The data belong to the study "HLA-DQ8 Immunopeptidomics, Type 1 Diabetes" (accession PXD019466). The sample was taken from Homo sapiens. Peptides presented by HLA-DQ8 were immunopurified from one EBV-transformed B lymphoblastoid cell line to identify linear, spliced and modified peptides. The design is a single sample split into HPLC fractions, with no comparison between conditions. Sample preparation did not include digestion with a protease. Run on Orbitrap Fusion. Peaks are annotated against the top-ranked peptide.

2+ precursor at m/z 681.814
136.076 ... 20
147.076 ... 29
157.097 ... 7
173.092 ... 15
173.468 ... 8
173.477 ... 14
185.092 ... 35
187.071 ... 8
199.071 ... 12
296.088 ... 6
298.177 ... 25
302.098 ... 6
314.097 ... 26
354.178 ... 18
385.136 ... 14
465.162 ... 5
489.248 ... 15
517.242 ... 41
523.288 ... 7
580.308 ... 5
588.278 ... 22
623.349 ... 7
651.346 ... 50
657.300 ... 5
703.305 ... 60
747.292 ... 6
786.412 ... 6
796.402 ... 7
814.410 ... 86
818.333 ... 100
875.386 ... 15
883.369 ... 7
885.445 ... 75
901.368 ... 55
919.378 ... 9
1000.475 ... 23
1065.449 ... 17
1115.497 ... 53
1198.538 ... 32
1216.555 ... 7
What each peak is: y2 (147.08), y12 (1065.45), b2 (185.09), b3 (298.18), b6 (523.29), b7 (580.31), b8 (651.35), b9 (814.41), b10 (885.45), b11 (1000.48), b12 (1115.50), b13 (1216.56), b9-H2O (796.40), b13-H2O (1198.54), a2 (157.10), a8 (623.35), a9 (786.41), internal TA (173.09), internal AD (187.07), internal ADD (302.10), internal PGAGA (354.18), internal YADD (465.16), internal PGAGAY (517.24), immonium Y (136.08)
Potential peptides: {"SPIPGAGAYADDTAG": 0.99}
Theoretical neutral mass: 1361.6099 Da
Explained intensity: 61%
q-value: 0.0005
From protein: N(4)-(beta-N-acetylglucosaminyl)-L-asparaginase (AGA, P20933)
Organism: Homo sapiens
Stretches of unproven order: S1-P2, P4-A6, A14-G15